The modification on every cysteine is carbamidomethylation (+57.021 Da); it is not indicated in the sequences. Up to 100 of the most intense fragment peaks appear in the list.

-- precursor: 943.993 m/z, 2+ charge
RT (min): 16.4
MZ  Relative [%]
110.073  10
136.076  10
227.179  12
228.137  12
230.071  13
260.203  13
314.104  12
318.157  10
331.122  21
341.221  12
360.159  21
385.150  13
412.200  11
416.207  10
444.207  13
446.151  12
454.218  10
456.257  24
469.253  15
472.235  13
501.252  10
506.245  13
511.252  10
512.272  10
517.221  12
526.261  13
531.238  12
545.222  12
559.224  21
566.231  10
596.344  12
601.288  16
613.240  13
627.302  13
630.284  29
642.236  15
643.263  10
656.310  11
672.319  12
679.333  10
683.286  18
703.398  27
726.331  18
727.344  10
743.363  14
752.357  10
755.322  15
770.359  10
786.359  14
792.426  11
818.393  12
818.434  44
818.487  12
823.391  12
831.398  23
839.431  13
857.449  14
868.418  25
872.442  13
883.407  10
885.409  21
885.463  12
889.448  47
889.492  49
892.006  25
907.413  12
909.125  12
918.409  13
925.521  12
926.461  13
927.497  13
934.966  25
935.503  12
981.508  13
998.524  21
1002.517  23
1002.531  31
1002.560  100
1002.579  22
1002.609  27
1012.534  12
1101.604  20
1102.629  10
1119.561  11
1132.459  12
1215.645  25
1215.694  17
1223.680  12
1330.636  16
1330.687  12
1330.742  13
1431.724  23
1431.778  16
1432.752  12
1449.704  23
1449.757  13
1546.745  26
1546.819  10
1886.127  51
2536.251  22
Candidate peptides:
#1 ILNDTDNVLADSENLIK 0.99
Modifications: none
Cleavages seen: 10 of 16
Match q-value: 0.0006
Order taken from the database: S12-K17
Ion assignments:
m/z 703.398: y6
m/z 818.434: y7 +D
m/z 889.448: y8 +A
m/z 1002.560: y9 +L
m/z 1101.604: y10 +V
m/z 1215.645: y11 +N
m/z 1330.687: y12 +D
m/z 1431.724: y13 +T
m/z 1546.745: y14 +D
m/z 227.179: b2 +IL
m/z 341.221: b3 +N
m/z 672.319: b6 +DTD
m/z 786.359: b7 +N
m/z 998.524: b9 +VL
m/z 872.442: y8-NH3
m/z 868.418: b8-NH3
m/z 981.508: b9-NH3
m/z 934.966: precursor-H2O^2+
m/z 331.122: internal-NDT
m/z 444.207: internal-LNDT
m/z 446.151: internal-NDTD

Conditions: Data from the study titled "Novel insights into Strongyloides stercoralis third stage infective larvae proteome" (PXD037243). The biological material was derived from Strongyloides stercoralis. Conditions of this sample: material: infective third-stage larvae (iL3); time: 3 days agar plate culture; extract: RapiGest SF in TEAB lysate, tryptic digest. Proteins were digested with trypsin. MS used: TripleTOF 5600.